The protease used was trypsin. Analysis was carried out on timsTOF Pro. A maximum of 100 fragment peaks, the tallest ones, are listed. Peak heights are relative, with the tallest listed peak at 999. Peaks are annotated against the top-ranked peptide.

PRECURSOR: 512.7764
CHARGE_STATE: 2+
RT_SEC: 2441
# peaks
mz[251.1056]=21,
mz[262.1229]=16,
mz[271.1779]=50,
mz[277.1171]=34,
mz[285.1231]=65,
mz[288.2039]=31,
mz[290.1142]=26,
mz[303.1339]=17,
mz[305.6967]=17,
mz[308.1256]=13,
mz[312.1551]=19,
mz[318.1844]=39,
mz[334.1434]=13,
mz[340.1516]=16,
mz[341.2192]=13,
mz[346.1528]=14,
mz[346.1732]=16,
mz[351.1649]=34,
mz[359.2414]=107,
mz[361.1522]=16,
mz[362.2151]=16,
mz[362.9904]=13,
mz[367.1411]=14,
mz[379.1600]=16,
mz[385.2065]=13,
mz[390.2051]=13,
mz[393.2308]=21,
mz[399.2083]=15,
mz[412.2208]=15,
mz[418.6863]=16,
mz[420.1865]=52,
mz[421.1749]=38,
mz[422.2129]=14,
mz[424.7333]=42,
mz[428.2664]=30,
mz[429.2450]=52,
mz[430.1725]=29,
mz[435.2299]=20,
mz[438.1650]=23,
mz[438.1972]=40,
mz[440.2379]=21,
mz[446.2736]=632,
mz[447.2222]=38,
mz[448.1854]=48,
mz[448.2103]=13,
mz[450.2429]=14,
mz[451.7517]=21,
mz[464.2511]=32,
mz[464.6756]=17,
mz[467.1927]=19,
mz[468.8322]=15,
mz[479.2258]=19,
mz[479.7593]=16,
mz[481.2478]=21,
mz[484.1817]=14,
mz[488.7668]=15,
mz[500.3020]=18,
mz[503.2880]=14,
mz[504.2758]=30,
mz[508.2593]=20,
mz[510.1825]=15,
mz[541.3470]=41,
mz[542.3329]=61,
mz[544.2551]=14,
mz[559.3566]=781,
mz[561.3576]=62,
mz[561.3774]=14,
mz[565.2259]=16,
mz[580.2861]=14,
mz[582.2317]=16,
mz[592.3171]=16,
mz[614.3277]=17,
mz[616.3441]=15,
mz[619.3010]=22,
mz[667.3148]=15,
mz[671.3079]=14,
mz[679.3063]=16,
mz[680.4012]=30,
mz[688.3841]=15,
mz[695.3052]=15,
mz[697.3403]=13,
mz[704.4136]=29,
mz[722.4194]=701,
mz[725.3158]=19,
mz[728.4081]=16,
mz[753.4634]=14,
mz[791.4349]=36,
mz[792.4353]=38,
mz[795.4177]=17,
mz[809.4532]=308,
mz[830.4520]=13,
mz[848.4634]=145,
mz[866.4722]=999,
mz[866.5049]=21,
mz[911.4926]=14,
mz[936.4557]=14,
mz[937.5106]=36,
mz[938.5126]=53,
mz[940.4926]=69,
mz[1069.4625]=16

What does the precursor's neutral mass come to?
First m/z − 1.00728, then × 2: 1023.538 Da.

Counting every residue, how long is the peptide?
10 residues.

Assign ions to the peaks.
288.2039 y2, 359.2414 y3, 446.2736 y4, 559.3566 y5, 722.4194 y6, 809.4532 y7, 866.4722 y8, 937.5106 y9, 303.1339 b4, 271.1779 y2-NH3, 428.2664 y4-H2O, 429.2450 y4-NH3, 541.3470 y5-H2O, 542.3329 y5-NH3, 704.4136 y6-H2O, 791.4349 y7-H2O, 792.4353 y7-NH3, 848.4634 y8-H2O, 424.7333 y8-H2O(2+), 285.1231 b4-H2O, 448.1854 b5-H2O, 251.1056 internal SY, 290.1142 internal GSY-H2O, 308.1256 internal GSY, 379.1600 internal AGSY

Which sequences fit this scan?
SAGSYISALR (confident)